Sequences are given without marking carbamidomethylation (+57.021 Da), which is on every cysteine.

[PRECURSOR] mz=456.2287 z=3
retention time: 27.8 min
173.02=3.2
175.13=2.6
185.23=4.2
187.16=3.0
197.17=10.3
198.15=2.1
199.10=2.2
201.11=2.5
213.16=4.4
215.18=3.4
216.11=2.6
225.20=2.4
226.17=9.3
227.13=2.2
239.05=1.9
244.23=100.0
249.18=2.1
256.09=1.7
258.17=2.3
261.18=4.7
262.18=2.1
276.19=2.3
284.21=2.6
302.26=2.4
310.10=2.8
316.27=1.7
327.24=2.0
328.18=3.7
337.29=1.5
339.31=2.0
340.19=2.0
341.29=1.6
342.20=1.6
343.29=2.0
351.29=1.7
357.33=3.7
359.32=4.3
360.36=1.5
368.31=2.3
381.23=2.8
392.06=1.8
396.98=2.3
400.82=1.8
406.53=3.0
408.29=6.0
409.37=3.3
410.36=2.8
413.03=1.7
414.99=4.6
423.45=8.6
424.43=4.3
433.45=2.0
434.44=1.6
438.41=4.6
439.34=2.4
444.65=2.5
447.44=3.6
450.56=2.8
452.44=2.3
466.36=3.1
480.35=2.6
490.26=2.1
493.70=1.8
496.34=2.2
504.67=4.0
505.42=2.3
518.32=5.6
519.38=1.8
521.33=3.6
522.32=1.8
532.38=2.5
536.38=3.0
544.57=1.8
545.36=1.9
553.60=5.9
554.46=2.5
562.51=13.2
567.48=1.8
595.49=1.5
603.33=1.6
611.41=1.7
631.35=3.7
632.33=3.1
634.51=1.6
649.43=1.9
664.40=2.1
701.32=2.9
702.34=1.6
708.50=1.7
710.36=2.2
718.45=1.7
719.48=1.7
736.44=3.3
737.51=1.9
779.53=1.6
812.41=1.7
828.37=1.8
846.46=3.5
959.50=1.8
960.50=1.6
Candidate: DQHHLSQIFNK - fairly confident
Theoretical neutral mass: 1365.6789 Da
Bond coverage: 7 of 10
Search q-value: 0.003
Neutral mass: 1365.664 Da
Fragment matches:
261.18  y2
408.29  y3
521.33  y4
736.44  y6
562.51  y9++
244.23  b2
381.23  b3
518.32  b4
631.35  b5
846.46  b7
423.45  b7++
226.17  b2-H2O
519.38  b4 isotope
737.51  y6 isotope

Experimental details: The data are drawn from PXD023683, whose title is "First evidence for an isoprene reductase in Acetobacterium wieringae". Recorded for this sample: organism: enrichment culture (Acetobacterium wieringae and Comamonas sp.); material: cells; medium: H2/bicarbonate minimal medium; treatment: isoprene; time: 10 days. The peptides result from digestion with trypsin. Fragmentation by HCD; spectra measured on Orbitrap Fusion Lumos. Fragment tolerance: 0.5 m/z.